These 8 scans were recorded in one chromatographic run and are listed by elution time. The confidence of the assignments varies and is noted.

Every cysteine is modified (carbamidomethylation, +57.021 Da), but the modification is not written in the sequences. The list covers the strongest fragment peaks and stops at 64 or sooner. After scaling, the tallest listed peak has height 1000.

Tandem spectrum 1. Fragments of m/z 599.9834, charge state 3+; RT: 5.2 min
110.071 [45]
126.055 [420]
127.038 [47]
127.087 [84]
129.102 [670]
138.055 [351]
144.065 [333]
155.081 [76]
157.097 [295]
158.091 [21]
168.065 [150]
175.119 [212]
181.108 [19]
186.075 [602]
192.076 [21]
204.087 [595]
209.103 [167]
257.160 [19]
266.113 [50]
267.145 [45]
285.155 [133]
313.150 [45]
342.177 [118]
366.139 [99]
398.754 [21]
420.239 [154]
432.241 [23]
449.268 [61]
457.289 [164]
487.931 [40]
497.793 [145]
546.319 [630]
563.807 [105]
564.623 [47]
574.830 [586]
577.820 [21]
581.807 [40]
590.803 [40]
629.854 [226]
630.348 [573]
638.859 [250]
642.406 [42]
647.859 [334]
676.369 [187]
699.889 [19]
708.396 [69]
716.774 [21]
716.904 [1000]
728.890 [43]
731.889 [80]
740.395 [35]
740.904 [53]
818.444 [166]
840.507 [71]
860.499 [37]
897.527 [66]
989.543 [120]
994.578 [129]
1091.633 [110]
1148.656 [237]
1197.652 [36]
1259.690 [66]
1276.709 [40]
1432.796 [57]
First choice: GVQGPPGPT[+365.1322]GKPGKR
Certainty: good
Alternatives: n/a
Intensity explained: 79%
Protein match: Collagen alpha-1(XI) chain (COL11A1, P12107)
Residues: 565-579
Fragment assignments:
110.071 [45] <n/a>
126.055 [420] <n/a>
127.038 [47] <n/a>
127.087 [84] <internal-GP-CO>
129.102 [670] <a2>
138.055 [351] <HexNAc fragment>
144.065 [333] <HexNAc fragment>
155.081 [76] <internal-GP>
157.097 [295] <b2>
158.091 [21] <y1-NH3>
168.065 [150] <HexNAc-2H2O>
175.119 [212] <y1>
181.108 [19] <n/a>
186.075 [602] <HexNAc-H2O>
192.076 [21] <n/a>
204.087 [595] <HexNAc>
209.103 [167] <n/a>
257.160 [19] <a3>
266.113 [50] <n/a>
267.145 [45] <b3-H2O>
285.155 [133] <b3>
313.150 [45] <internal-GPTG>
342.177 [118] <b4>
366.139 [99] <HexHexNAc>
398.754 [21] <n/a>
420.239 [154] <n/a>
432.241 [23] <n/a>
449.268 [61] <y9(2+)>
457.289 [164] <y4>
487.931 [40] <n/a>
497.793 [145] <y10(2+)>
546.319 [630] <y11(2+)>
563.807 [105] <n/a>
564.623 [47] <n/a>
574.830 [586] <y12(2+)>
577.820 [21] <n/a>
581.807 [40] <n/a>
590.803 [40] <n/a>
629.854 [226] <b14(2+)>
630.348 [573] <y13-NH3(2+)>
638.859 [250] <y13(2+)>
642.406 [42] <y6>
647.859 [334] <n/a>
676.369 [187] <n/a>
699.889 [19] <n/a>
708.396 [69] <n/a>
716.774 [21] <n/a>
716.904 [1000] <Y0(2+)>
728.890 [43] <n/a>
731.889 [80] <n/a>
740.395 [35] <n/a>
740.904 [53] <n/a>
818.444 [166] <Y1(2+)>
840.507 [71] <y8>
860.499 [37] <n/a>
897.527 [66] <y9>
989.543 [120] <n/a>
994.578 [129] <y10>
1091.633 [110] <y11>
1148.656 [237] <y12>
1197.652 [36] <n/a>
1259.690 [66] <y13-NH3>
1276.709 [40] <y13>
1432.796 [57] <Y0>

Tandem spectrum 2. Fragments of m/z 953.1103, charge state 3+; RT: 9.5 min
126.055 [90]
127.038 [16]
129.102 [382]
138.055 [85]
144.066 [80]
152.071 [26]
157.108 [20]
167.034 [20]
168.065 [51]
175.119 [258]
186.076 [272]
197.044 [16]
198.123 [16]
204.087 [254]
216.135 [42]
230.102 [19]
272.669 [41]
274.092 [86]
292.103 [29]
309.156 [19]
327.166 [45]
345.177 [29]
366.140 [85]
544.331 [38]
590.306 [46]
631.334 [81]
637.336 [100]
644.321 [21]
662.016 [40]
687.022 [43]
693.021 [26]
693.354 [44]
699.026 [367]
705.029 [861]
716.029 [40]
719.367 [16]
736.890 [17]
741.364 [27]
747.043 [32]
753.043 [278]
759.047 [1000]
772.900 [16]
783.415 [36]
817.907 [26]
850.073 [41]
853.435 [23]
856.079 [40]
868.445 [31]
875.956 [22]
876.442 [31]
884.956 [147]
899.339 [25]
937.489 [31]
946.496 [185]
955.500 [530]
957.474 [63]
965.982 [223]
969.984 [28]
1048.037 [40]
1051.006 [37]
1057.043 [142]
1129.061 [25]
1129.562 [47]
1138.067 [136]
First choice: no confident match

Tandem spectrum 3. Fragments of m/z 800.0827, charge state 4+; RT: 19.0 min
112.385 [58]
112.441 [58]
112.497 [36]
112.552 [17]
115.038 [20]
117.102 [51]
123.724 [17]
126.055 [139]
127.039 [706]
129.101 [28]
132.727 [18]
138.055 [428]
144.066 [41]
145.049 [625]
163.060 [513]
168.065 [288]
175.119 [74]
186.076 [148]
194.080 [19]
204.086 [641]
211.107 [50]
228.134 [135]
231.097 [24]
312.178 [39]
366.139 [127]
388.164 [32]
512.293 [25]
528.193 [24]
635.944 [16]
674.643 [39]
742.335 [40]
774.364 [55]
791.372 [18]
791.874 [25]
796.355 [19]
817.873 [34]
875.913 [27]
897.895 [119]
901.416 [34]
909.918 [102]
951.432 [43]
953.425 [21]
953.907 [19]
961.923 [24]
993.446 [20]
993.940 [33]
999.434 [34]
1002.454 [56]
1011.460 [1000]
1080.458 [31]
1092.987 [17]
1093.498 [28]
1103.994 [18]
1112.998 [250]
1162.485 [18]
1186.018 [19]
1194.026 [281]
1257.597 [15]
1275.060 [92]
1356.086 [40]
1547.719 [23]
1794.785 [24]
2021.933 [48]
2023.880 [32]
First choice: VQCSPGHYYN[+1378.4757]TSIHR
Certainty: good
Alternatives: n/a
Intensity explained: 55%
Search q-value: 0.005
Protein match: Signal peptide, CUB and EGF-like domain-containing protein 3 (SCUBE3, Q8IX30)
Residues: 747-761
Fragment assignments:
112.385 [58] <n/a>
112.441 [58] <n/a>
112.497 [36] <n/a>
112.552 [17] <n/a>
115.038 [20] <n/a>
117.102 [51] <n/a>
123.724 [17] <n/a>
126.055 [139] <n/a>
127.039 [706] <n/a>
129.101 [28] <n/a>
132.727 [18] <n/a>
138.055 [428] <HexNAc fragment>
144.066 [41] <HexNAc fragment>
145.049 [625] <n/a>
163.060 [513] <n/a>
168.065 [288] <HexNAc-2H2O>
175.119 [74] <y1>
186.076 [148] <HexNAc-H2O>
194.080 [19] <n/a>
204.086 [641] <HexNAc>
211.107 [50] <b2-NH3>
228.134 [135] <b2>
231.097 [24] <n/a>
312.178 [39] <y2>
366.139 [127] <HexHexNAc>
388.164 [32] <b3>
512.293 [25] <y4>
528.193 [24] <Hex2HexNAc>
635.944 [16] <n/a>
674.643 [39] <Y1(3+)>
742.335 [40] <Y2(3+)>
774.364 [55] <n/a>
791.372 [18] <n/a>
791.874 [25] <n/a>
796.355 [19] <y13(2+)>
817.873 [34] <n/a>
875.913 [27] <n/a>
897.895 [119] <n/a>
901.416 [34] <n/a>
909.918 [102] <Y0(2+)>
951.432 [43] <n/a>
953.425 [21] <n/a>
953.907 [19] <n/a>
961.923 [24] <n/a>
993.446 [20] <n/a>
993.940 [33] <n/a>
999.434 [34] <n/a>
1002.454 [56] <n/a>
1011.460 [1000] <Y1(2+)>
1080.458 [31] <n/a>
1092.987 [17] <n/a>
1093.498 [28] <n/a>
1103.994 [18] <n/a>
1112.998 [250] <Y2(2+)>
1162.485 [18] <n/a>
1186.018 [19] <n/a>
1194.026 [281] <Y3(2+)>
1257.597 [15] <n/a>
1275.060 [92] <Y4(2+)>
1356.086 [40] <Y5(2+)>
1547.719 [23] <n/a>
1794.785 [24] <n/a>
2021.933 [48] <n/a>
2023.880 [32] <n/a>

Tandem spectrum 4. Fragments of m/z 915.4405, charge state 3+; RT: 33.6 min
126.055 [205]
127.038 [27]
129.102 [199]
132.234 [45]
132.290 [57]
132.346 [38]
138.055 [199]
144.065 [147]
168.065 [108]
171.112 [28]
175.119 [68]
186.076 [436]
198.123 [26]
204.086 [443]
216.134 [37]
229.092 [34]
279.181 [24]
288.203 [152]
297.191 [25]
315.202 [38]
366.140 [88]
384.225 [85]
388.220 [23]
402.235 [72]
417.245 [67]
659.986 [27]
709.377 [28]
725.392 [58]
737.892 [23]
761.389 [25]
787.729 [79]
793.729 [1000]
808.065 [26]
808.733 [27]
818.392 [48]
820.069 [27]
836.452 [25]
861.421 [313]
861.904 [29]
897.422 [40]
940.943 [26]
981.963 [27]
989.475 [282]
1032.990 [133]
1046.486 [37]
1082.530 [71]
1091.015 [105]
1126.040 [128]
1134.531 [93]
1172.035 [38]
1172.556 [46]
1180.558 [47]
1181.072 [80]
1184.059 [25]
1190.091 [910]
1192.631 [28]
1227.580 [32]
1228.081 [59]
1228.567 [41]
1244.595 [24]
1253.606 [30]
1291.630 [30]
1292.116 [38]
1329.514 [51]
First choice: KSVSPSASPVVCYQSNRDELR, carrying O-linked sugar of composition HexNAc1Hex1 (+365.132 Da) at an undetermined site
Certainty: good
Alternatives: n/a
Fragment assignments:
126.055 [205] <n/a>
127.038 [27] <n/a>
129.102 [199] <n/a>
132.234 [45] <n/a>
132.290 [57] <n/a>
132.346 [38] <n/a>
138.055 [199] <HexNAc fragment>
144.065 [147] <HexNAc fragment>
168.065 [108] <HexNAc-2H2O>
171.112 [28] <n/a>
175.119 [68] <y1>
186.076 [436] <HexNAc-H2O>
198.123 [26] <b2-H2O>
204.086 [443] <HexNAc>
216.134 [37] <b2>
229.092 [34] <n/a>
279.181 [24] <n/a>
288.203 [152] <y2>
297.191 [25] <b3-H2O>
315.202 [38] <b3>
366.140 [88] <HexHexNAc>
384.225 [85] <b4-H2O>
388.220 [23] <n/a>
402.235 [72] <b4>
417.245 [67] <y3>
659.986 [27] <n/a>
709.377 [28] <n/a>
725.392 [58] <n/a>
737.892 [23] <n/a>
761.389 [25] <n/a>
787.729 [79] <n/a>
793.729 [1000] <Y0(3+)>
808.065 [26] <n/a>
808.733 [27] <n/a>
818.392 [48] <y13(2+)>
820.069 [27] <n/a>
836.452 [25] <n/a>
861.421 [313] <Y1(3+)>
861.904 [29] <y14(2+)>
897.422 [40] <y15(2+)>
940.943 [26] <y16(2+)>
981.963 [27] <b18(2+)>
989.475 [282] <y17(2+)>
1032.990 [133] <y18(2+)>
1046.486 [37] <b19(2+)>
1082.530 [71] <y19(2+)>
1091.015 [105] <n/a>
1126.040 [128] <y20(2+)>
1134.531 [93] <n/a>
1172.035 [38] <n/a>
1172.556 [46] <n/a>
1180.558 [47] <y9>
1181.072 [80] <n/a>
1184.059 [25] <n/a>
1190.091 [910] <Y0(2+)>
1192.631 [28] <n/a>
1227.580 [32] <n/a>
1228.081 [59] <n/a>
1228.567 [41] <n/a>
1244.595 [24] <n/a>
1253.606 [30] <n/a>
1291.630 [30] <Y1(2+)>
1292.116 [38] <n/a>
1329.514 [51] <n/a>

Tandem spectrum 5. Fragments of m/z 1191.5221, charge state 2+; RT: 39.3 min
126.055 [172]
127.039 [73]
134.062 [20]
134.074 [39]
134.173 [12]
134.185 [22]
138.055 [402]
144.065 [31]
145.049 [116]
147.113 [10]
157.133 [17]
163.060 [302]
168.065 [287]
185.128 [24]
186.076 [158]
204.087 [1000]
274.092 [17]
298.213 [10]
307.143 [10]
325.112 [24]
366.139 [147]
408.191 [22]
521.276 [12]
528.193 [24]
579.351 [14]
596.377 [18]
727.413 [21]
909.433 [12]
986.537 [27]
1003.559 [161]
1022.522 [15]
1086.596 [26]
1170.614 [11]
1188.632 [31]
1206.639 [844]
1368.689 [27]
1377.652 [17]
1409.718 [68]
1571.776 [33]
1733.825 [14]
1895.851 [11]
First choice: AIIAN[+1378.4757]LTCK
Certainty: good
Alternatives: n/a
Intensity explained: 77%
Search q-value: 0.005
Protein match: Autotaxin (ENPP2, Q13822)
Residues: 407-415
Fragment assignments:
126.055 [172] <n/a>
127.039 [73] <n/a>
134.062 [20] <n/a>
134.074 [39] <n/a>
134.173 [12] <n/a>
134.185 [22] <n/a>
138.055 [402] <HexNAc fragment>
144.065 [31] <HexNAc fragment>
145.049 [116] <n/a>
147.113 [10] <y1>
157.133 [17] <a2>
163.060 [302] <n/a>
168.065 [287] <HexNAc-2H2O>
185.128 [24] <b2>
186.076 [158] <HexNAc-H2O>
204.087 [1000] <HexNAc>
274.092 [17] <n/a>
298.213 [10] <b3>
307.143 [10] <y2>
325.112 [24] <n/a>
366.139 [147] <HexHexNAc>
408.191 [22] <y3>
521.276 [12] <y4>
528.193 [24] <Hex2HexNAc>
579.351 [14] <b6-NH3>
596.377 [18] <b6>
727.413 [21] <n/a>
909.433 [12] <n/a>
986.537 [27] <n/a>
1003.559 [161] <Y0>
1022.522 [15] <n/a>
1086.596 [26] <n/a>
1170.614 [11] <n/a>
1188.632 [31] <n/a>
1206.639 [844] <Y1>
1368.689 [27] <n/a>
1377.652 [17] <n/a>
1409.718 [68] <Y2>
1571.776 [33] <Y3>
1733.825 [14] <Y4>
1895.851 [11] <n/a>

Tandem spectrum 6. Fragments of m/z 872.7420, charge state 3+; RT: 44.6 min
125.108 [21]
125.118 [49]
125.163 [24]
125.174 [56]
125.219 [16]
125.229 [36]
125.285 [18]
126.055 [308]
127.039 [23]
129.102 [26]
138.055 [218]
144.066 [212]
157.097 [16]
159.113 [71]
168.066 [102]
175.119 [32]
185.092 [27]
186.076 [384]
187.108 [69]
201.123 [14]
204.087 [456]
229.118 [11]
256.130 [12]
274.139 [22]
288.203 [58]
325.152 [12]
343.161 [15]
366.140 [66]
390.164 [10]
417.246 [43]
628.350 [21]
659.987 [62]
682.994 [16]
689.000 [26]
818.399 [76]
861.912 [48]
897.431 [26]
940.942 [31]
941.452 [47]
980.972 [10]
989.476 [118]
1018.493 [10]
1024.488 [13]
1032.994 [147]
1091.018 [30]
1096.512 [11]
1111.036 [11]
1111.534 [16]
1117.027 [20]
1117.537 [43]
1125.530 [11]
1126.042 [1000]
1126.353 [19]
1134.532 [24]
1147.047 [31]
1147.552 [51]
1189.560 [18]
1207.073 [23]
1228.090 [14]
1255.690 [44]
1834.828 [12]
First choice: SVSPSASPVVCYQSNRDELR with O-linked sugar of composition HexNAc1Hex1 (+365.132 Da) (unlocalised)
Certainty: good
Alternatives: n/a
Fragment assignments:
125.108 [21] <n/a>
125.118 [49] <n/a>
125.163 [24] <n/a>
125.174 [56] <n/a>
125.219 [16] <n/a>
125.229 [36] <n/a>
125.285 [18] <n/a>
126.055 [308] <n/a>
127.039 [23] <n/a>
129.102 [26] <n/a>
138.055 [218] <HexNAc fragment>
144.066 [212] <HexNAc fragment>
157.097 [16] <internal-SP-CO>
159.113 [71] <a2>
168.066 [102] <HexNAc-2H2O>
175.119 [32] <y1>
185.092 [27] <internal-SP>
186.076 [384] <HexNAc-H2O>
187.108 [69] <b2>
201.123 [14] <n/a>
204.087 [456] <HexNAc>
229.118 [11] <n/a>
256.130 [12] <b3-H2O>
274.139 [22] <b3>
288.203 [58] <y2>
325.152 [12] <n/a>
343.161 [15] <internal-SPSA>
366.140 [66] <HexHexNAc>
390.164 [10] <n/a>
417.246 [43] <y3>
628.350 [21] <n/a>
659.987 [62] <y17(3+)>
682.994 [16] <n/a>
689.000 [26] <y18(3+)>
818.399 [76] <y13(2+)>
861.912 [48] <y14(2+)>
897.431 [26] <y15(2+)>
940.942 [31] <y16(2+)>
941.452 [47] <y16(2+) isotope>
980.972 [10] <n/a>
989.476 [118] <y17(2+)>
1018.493 [10] <n/a>
1024.488 [13] <n/a>
1032.994 [147] <y18(2+)>
1091.018 [30] <n/a>
1096.512 [11] <n/a>
1111.036 [11] <n/a>
1111.534 [16] <n/a>
1117.027 [20] <n/a>
1117.537 [43] <n/a>
1125.530 [11] <n/a>
1126.042 [1000] <Y0(2+)>
1126.353 [19] <n/a>
1134.532 [24] <n/a>
1147.047 [31] <n/a>
1147.552 [51] <n/a>
1189.560 [18] <n/a>
1207.073 [23] <n/a>
1228.090 [14] <n/a>
1255.690 [44] <n/a>
1834.828 [12] <b17>

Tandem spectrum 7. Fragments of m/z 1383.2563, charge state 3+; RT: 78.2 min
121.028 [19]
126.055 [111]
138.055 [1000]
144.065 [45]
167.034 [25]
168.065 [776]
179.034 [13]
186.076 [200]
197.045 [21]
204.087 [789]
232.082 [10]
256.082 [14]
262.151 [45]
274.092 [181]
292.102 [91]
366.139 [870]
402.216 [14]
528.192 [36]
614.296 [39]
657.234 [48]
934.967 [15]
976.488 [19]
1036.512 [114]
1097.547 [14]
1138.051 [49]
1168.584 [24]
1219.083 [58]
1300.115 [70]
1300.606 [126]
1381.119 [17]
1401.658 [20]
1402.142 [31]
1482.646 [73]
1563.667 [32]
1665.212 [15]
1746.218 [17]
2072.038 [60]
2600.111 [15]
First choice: KLCPDCPLLAPLN[+2278.8092]DSR
Certainty: good
Alternatives: n/a
Intensity explained: 87%
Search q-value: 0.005
Protein match: Alpha-2-HS-glycoprotein (AHSG, P12763)
Residues: 144-159
Fragment assignments:
121.028 [19] <n/a>
126.055 [111] <n/a>
138.055 [1000] <HexNAc fragment>
144.065 [45] <HexNAc fragment>
167.034 [25] <n/a>
168.065 [776] <HexNAc-2H2O>
179.034 [13] <n/a>
186.076 [200] <HexNAc-H2O>
197.045 [21] <n/a>
204.087 [789] <HexNAc>
232.082 [10] <n/a>
256.082 [14] <n/a>
262.151 [45] <y2>
274.092 [181] <NeuAc-H2O>
292.102 [91] <NeuAc>
366.139 [870] <HexHexNAc>
402.216 [14] <b3>
528.192 [36] <Hex2HexNAc>
614.296 [39] <b5>
657.234 [48] <HexHexNAcNeuAc>
934.967 [15] <Y0(2+)>
976.488 [19] <n/a>
1036.512 [114] <Y1(2+)>
1097.547 [14] <b9>
1138.051 [49] <Y2(2+)>
1168.584 [24] <b10>
1219.083 [58] <Y3(2+)>
1300.115 [70] <n/a>
1300.606 [126] <n/a>
1381.119 [17] <Y5(2+)>
1401.658 [20] <n/a>
1402.142 [31] <n/a>
1482.646 [73] <n/a>
1563.667 [32] <n/a>
1665.212 [15] <n/a>
1746.218 [17] <n/a>
2072.038 [60] <n/a>
2600.111 [15] <n/a>

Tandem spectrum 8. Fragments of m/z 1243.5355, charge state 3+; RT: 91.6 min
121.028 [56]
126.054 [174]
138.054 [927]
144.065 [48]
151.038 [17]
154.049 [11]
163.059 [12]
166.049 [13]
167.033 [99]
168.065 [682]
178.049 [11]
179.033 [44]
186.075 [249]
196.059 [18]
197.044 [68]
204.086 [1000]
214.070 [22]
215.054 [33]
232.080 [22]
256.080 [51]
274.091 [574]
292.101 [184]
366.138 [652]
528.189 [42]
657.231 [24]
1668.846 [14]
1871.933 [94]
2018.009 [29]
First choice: no reliable match

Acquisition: Taxon: Homo sapiens. Experimental condition: strain: LN308 glioblastoma cell line; material: conditioned medium (secretome); medium: serum-free DMEM; extract: ethanol-precipitated proteins, tryptic digest. The proteins underwent trypsin digestion. Spectra were acquired by HCD fragmentation; the instrument was Q Exactive.